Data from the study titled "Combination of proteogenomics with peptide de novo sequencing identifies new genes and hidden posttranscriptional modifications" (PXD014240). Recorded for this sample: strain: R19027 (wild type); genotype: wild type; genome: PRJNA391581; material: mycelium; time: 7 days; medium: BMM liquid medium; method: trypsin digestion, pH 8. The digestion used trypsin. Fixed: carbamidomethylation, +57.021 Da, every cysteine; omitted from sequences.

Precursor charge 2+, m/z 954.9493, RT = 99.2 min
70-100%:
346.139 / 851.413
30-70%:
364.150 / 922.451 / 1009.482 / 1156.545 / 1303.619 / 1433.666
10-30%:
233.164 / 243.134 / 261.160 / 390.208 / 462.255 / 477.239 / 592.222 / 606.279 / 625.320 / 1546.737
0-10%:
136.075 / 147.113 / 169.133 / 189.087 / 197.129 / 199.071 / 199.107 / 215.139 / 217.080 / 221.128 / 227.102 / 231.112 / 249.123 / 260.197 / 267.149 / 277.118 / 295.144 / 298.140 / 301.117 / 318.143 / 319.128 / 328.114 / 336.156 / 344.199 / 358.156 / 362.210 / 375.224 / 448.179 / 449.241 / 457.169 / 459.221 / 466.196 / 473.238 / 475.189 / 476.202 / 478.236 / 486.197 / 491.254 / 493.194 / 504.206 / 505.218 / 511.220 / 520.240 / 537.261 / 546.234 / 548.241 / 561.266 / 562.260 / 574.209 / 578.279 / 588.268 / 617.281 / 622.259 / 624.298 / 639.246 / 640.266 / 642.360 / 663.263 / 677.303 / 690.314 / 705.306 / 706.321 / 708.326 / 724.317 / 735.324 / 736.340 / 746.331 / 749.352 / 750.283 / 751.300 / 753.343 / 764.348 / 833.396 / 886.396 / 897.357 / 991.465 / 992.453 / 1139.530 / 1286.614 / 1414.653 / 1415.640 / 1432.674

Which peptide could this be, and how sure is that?
DTFLEFFSAPEYSDLK
Posterior probability: 99%

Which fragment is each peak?
147.11	y1
260.20	y2
375.22	y3
462.26	y4
625.32	y5
851.41	y7
922.45	y8
1009.48	y9
1156.55	y10
1303.62	y11
1432.67	y12
217.08	b2
364.15	b3
606.28	b5
753.34	b6
833.40	y7-H2O
991.47	y9-H2O
992.45	y9-NH3
1139.53	y10-NH3
1414.65	y12-H2O
1415.64	y12-NH3
708.33	y12-NH3^2
199.07	b2-H2O
346.14	b3-H2O
459.22	b4-H2O
588.27	b5-H2O
189.09	a2
336.16	a3
578.28	a5
199.11	internal PE-CO
215.14	internal LE-CO
221.13	internal TF-CO
227.10	internal PE
231.11	internal TF-H2O
233.16	internal FL-CO
243.13	internal LE
249.12	internal TF
261.16	internal FL
267.15	internal FF-CO
277.12	internal EF
295.14	internal FF
298.14	internal APE
511.22	internal EFFS
592.22	internal PEYSD
705.31	internal PEYSDL
136.08	imm(Y)

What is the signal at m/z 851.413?
The peak at m/z 851.413 is the ion y7, which here means the last 7 residues (PEYSDLK), charge 1+.

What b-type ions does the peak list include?
b2, b3, b5 and b6.

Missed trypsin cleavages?
Missed cleavages: none.

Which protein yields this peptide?
Leukotriene A(4) hydrolase (SMACR_06601, A0A8S9A0U2), residues 482 to 497.